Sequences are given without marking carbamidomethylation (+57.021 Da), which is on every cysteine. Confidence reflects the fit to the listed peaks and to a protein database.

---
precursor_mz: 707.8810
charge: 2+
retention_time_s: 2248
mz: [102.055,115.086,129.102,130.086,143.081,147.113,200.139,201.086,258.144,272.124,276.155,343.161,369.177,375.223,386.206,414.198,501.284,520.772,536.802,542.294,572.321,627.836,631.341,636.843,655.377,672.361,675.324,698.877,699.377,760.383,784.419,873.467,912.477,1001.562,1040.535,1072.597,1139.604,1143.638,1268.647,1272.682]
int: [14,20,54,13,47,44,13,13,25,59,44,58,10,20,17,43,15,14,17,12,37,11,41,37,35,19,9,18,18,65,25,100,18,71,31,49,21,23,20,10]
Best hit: AAEAAKIEGAQVEK
Posterior probability: 0.99
Formula: C60H103N17O22
Mass error: +0.8 ppm
Precursor neutral mass: 1413.747 Da
Interpreted peaks: 102.055 (immonium E), 115.086 (a2), 129.102 (y1-H2O), 130.086 (y1-NH3), 143.081 (b2), 147.113 (y1), 200.139 (internal-AK), 201.086 (internal-AE), 258.144 (y2-H2O), 272.124 (b3), 276.155 (y2), 343.161 (b4), 375.223 (y3), 386.206 (a5), 414.198 (b5), 501.284 (y9²⁺), 520.772 (b11²⁺), 536.802 (y10²⁺), 542.294 (b6), 572.321 (y11²⁺), 627.836 (y12-H2O²⁺), 631.341 (y6), 636.843 (y12²⁺), 655.377 (b7), 672.361 (y13²⁺), 698.877 (prec-H2O²⁺), 699.377 (prec-H2O²⁺ 13C), 760.383 (y7), 784.419 (b8), 873.467 (y8), 912.477 (b10), 1001.562 (y9), 1040.535 (b11), 1072.597 (y10), 1139.604 (b12), 1143.638 (y11), 1268.647 (b13), 1272.682 (y12)

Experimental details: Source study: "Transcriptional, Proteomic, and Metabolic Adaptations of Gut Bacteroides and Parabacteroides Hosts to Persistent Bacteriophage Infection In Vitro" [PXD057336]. Digestion protease: trypsin. The measurements used Orbitrap Exploris 480 as the mass spectrometer and HCD for fragmentation.